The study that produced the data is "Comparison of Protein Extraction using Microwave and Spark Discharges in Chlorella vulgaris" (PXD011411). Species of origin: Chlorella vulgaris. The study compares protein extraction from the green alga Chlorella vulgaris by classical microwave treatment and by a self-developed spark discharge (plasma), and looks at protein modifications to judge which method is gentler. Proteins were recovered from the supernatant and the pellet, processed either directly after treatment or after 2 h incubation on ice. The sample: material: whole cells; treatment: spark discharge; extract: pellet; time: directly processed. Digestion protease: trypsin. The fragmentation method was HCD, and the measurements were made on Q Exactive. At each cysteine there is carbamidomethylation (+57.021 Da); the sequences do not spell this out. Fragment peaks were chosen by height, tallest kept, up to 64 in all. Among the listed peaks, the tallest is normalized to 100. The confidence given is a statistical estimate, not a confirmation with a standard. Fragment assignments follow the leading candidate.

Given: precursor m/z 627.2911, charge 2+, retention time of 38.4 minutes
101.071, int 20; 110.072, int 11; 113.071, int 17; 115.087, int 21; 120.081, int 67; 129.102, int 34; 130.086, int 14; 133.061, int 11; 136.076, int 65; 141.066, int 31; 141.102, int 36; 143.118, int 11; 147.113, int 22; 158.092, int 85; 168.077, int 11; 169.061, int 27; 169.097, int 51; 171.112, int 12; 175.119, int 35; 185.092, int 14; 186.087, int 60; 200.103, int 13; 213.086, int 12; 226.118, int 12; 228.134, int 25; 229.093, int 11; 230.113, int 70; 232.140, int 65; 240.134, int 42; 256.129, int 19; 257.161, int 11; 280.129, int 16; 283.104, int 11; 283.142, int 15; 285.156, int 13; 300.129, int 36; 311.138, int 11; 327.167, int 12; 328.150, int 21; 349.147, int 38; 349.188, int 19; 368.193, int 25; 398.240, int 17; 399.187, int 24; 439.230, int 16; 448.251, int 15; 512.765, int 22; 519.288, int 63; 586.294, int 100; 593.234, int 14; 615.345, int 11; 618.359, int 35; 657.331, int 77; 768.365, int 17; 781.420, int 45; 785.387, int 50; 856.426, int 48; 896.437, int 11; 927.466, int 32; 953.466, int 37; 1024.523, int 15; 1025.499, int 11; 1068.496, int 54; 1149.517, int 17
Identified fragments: [(158.092, "a(2)"), (136.076, "Imm-Y"), (519.288, "y(5)"), (186.087, "b(2)"), (1068.496, "y(10)"), (781.420, "y(7)"), (953.466, "y(9)"), (618.359, "y(6)"), (175.119, "y(1)"), (169.061, "b(2)-NH3"), (448.251, "y(4)"), (168.077, "b(2)-H2O"), (283.104, "b(3)-H2O")]
Matches:
* NADGDYVAVSSR 0.99
Modified residues: none
Error: -0.6 ppm
Cleavages seen: 7 of 11
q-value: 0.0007